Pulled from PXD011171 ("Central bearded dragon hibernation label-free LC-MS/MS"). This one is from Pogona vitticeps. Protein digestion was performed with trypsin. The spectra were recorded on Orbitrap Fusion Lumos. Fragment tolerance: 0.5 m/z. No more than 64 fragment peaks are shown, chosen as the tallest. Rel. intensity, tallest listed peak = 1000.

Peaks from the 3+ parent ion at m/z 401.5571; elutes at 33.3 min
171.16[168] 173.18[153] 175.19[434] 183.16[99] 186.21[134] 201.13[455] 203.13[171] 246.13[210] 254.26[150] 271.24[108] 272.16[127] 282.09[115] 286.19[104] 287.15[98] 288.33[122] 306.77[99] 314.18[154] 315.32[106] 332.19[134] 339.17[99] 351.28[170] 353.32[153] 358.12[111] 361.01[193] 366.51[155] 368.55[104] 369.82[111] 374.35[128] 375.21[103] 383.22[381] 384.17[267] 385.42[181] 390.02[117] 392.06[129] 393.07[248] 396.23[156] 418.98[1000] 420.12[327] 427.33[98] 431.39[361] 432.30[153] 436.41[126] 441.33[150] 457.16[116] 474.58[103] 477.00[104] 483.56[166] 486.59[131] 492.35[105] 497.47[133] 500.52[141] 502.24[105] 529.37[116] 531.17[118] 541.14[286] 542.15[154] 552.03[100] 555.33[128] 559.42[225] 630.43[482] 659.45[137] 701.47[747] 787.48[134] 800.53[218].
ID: AMEAVAAQGKVK
Chance of being right: 0.99
Runners-up: -
Modified residues: none | Chemical formula: C51H91N15O16S | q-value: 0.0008
Assigned peaks: 246.13: y2; 374.35: y3; 431.39: y4; 559.42: y5; 630.43: y6; 701.47: y7; 351.28: y7 2+; 800.53: y8; 436.41: y9 2+; 203.13: b2; 332.19: b3; 502.24: b5; 555.33: b6-H2O; 175.19: a2